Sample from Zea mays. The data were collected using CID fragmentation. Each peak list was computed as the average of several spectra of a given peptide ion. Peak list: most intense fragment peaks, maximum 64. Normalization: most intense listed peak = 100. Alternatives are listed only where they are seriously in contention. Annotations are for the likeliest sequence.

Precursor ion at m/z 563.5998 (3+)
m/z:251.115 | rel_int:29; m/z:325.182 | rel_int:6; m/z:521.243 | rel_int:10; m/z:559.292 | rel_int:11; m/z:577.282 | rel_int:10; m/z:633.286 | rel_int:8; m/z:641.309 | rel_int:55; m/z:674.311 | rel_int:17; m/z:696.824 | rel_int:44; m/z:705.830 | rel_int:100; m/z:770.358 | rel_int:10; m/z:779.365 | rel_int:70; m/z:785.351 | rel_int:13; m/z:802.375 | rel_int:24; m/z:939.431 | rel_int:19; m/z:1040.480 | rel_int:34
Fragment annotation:
559.292 → y5
674.311 → y6 +D
802.375 → y7 +Q
939.431 → y8 +H
1040.480 → y9 +T
577.282 → y10 2+ +I
641.309 → y12 2+ +GA
705.830 → y13 2+ +E
779.365 → y14 2+ +F
785.351 → y7-NH3
696.824 → y13-H2O 2+
770.358 → y14-H2O 2+
251.115 → a2
Likeliest peptide: MFEGAITHQDFAGHK (confidence 0.99)
Backbone bonds with an ion: 9 of 14
Order not fixed by the main ion series: G4-A5, F11-K15